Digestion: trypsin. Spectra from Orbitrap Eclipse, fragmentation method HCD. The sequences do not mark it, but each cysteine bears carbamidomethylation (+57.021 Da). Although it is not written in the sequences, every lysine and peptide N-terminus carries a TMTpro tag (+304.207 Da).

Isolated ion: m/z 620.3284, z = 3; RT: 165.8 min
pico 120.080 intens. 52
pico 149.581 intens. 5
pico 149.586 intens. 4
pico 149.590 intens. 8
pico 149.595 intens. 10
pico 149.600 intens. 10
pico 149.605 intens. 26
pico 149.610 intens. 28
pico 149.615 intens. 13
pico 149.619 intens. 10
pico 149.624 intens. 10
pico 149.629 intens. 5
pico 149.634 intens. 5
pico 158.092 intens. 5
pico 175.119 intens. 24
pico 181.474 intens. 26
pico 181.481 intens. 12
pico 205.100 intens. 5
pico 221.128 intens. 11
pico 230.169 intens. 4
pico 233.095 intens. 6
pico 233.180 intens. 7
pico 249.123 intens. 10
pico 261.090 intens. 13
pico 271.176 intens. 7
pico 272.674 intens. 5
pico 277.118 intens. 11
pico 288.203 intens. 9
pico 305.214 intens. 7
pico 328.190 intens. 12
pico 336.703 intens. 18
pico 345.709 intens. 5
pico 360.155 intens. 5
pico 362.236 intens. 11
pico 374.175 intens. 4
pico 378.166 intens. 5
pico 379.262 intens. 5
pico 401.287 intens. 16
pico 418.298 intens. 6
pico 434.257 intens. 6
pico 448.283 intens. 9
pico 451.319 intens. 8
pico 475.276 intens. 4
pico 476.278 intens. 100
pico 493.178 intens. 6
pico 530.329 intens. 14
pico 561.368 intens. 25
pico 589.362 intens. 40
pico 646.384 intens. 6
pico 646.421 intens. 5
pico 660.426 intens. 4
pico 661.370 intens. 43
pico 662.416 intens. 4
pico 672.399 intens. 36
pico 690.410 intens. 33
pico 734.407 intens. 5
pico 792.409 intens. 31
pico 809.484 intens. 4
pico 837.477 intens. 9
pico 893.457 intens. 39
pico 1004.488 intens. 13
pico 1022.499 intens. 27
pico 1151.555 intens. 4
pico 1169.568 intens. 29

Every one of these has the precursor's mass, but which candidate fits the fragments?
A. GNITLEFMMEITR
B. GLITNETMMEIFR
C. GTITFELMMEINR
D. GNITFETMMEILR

Option D: GNITFETMMEILR. Count the b and y ions that match: 6 for A, 2 for B, 2 for C and 14 for D.

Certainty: almost certain
Peak assignments:
- y1, 175.119
- y2, 288.203
- y3, 401.287
- y4, 530.329
- y5, 661.370
- y6, 792.409
- y7, 893.457
- y8, 1022.499
- y9, 1169.568
- b1, 362.236
- b2, 476.278
- b3, 589.362
- b4, 690.410
- b5, 837.477
- y1-17, 158.092
- y2-17, 271.176
- y8-18, 1004.488
- y9-18, 1151.555
- b4-18, 672.399
- a2, 448.283
- a3, 561.368
- a4, 662.416
- a5, 809.484
- int. TM-28, 205.100
- int. TF-28, 221.128
- int. TM, 233.095
- int. TF, 249.123
- int. ME, 261.090
- int. FE, 277.118
- int. TFE-18, 360.155
- int. MEI, 374.175
- int. TFE, 378.166
- int. ETMM, 493.178
- F immonium, 120.080
- whole tag, 305.214